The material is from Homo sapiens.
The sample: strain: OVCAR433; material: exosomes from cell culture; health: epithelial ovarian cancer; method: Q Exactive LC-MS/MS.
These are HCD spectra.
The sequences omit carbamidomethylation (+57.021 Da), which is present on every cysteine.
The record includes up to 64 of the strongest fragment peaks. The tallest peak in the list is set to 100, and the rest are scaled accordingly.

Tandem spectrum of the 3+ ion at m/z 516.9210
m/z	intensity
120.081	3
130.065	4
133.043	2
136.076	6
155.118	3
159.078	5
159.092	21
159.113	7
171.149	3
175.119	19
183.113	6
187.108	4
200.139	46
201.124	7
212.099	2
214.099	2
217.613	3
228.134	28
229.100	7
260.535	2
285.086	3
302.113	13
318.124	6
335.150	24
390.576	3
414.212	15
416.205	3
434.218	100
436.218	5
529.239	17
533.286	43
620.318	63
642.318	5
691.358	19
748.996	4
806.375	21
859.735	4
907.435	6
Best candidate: NLWDLTDASVVCR [near certain]
Chemical formula: C66H105N19O22S | Precursor mass error: +0.6 ppm | Protein: Galectin-3-binding protein (LGALS3BP, Q08380) | Observed mass: 1547.741 Da | Residues whose order the peaks leave open: N1-L2
Annotated peaks:
120.081	3	unknown
130.065	4	unknown
133.043	2	imm(C(cam))
136.076	6	unknown
155.118	3	unknown
159.078	5	internal AS
159.092	21	imm(W)
159.113	7	internal SV-CO
171.149	3	unknown
175.119	19	y1
183.113	6	unknown
187.108	4	internal SV
200.139	46	a2
201.124	7	unknown
212.099	2	unknown
214.099	2	unknown
217.613	3	y3 2+
228.134	28	b2
229.100	7	unknown
260.535	2	unknown
285.086	3	unknown
302.113	13	internal WD
318.124	6	y2-NH3
335.150	24	y2
390.576	3	unknown
414.212	15	b3
416.205	3	y3-H2O
434.218	100	y3
436.218	5	unknown
529.239	17	b4
533.286	43	y4
620.318	63	y5
642.318	5	b5
691.358	19	y6
748.996	4	unknown
806.375	21	y7
859.735	4	unknown
907.435	6	y8